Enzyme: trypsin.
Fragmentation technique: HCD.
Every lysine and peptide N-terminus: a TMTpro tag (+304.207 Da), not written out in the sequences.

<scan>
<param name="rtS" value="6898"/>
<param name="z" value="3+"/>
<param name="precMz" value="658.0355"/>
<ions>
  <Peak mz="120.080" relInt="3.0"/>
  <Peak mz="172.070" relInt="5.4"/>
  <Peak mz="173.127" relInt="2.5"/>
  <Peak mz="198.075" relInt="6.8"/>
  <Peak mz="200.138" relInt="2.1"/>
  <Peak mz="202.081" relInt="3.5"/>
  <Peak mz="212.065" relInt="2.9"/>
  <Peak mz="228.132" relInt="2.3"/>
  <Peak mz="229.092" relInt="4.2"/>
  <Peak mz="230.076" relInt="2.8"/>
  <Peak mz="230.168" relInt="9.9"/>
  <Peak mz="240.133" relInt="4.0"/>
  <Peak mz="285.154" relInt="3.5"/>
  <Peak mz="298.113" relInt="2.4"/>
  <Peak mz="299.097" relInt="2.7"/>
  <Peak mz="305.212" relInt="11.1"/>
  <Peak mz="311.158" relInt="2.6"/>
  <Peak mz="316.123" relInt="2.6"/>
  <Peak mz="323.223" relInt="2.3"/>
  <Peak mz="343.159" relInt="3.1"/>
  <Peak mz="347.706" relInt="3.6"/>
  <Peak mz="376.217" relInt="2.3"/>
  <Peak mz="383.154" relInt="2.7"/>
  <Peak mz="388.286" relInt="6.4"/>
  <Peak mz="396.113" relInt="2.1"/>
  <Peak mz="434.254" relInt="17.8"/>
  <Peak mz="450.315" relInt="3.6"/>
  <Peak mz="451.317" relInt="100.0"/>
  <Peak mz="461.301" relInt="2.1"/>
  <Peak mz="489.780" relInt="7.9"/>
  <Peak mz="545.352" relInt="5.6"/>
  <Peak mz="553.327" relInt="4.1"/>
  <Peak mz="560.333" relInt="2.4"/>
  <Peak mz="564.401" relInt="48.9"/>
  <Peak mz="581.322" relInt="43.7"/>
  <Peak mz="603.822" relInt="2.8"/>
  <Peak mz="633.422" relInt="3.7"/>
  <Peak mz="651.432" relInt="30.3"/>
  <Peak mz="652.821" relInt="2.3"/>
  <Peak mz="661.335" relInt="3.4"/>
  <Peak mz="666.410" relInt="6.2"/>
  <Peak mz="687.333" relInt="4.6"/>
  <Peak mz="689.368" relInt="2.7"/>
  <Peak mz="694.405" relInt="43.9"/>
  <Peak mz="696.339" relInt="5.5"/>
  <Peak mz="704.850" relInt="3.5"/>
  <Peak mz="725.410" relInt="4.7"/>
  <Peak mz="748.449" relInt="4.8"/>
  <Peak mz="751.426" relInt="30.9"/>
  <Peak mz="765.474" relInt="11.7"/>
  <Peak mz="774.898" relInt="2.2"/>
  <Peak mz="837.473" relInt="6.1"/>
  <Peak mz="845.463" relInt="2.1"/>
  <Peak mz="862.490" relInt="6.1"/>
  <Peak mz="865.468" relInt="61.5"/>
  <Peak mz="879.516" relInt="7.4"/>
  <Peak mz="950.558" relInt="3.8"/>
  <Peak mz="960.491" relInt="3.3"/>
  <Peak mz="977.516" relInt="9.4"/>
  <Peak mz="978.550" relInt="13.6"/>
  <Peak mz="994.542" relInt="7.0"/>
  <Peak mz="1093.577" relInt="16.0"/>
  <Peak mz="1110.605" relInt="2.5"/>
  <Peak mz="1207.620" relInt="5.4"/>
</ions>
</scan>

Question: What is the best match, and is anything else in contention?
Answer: EFLGNLDNNSLK
P(correct): 0.99
Competing matches: n/a

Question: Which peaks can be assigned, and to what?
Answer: 120.080 F immonium, 172.070 internal-GN, 200.138 internal-NL-CO, 202.081 internal-NS, 228.132 internal-NL, 229.092 internal-NN, 230.076 internal-DN, 285.154 internal-LGN, 298.113 internal-NNS-H2O, 305.212 whole tag, 316.123 internal-NNS, 343.159 internal-NLD, 434.254 b1, 451.317 y1, 553.327 a2, 564.401 y2, 581.322 b2, 633.422 y3-H2O, 651.432 y3, 666.410 a3, 694.405 b3, 748.449 y4-NH3, 751.426 b4, 765.474 y4, 837.473 a5, 862.490 y5-NH3, 865.468 b5, 879.516 y5, 950.558 a6, 977.516 y6-NH3, 978.550 b6, 994.542 y6, 1093.577 b7, 1207.620 b8